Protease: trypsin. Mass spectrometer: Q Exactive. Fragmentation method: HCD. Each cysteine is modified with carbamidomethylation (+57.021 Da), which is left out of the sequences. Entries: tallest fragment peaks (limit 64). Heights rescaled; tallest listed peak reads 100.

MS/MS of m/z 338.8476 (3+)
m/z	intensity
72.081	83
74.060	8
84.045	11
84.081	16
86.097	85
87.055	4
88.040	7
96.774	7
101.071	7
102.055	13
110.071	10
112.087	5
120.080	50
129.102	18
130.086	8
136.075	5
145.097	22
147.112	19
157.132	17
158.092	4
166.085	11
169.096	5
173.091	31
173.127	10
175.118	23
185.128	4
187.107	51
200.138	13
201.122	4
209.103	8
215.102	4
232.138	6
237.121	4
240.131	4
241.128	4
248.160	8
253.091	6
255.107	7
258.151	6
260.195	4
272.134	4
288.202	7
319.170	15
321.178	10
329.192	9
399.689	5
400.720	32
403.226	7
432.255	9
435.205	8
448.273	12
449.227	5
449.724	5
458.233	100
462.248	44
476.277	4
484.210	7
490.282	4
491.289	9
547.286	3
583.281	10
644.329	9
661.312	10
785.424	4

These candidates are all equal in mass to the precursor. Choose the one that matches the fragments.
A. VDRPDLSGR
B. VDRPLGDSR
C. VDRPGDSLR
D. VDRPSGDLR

Choice A (VDRPDLSGR). The matched b and y ions number 10 for A, 6 for B, 7 for C and 8 for D.

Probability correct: 99%
Peak assignments:
Imm-V 72.081
Imm-L/I 86.097
Imm-D 88.040
Imm-R-NH3 112.087
y1-NH3 158.092
int(LS-CO) 173.127
y1 175.118
a2 187.107
int(LS) 201.122
b2 215.102
y2 232.138
int(DR) 272.134
y3 319.170
y7++ 400.720
y4 432.255
y8-H2O++ 449.227
y8-NH3++ 449.724
y8++ 458.233
int(DRPD) 484.210
y5 547.286
b5 583.281
y6 644.329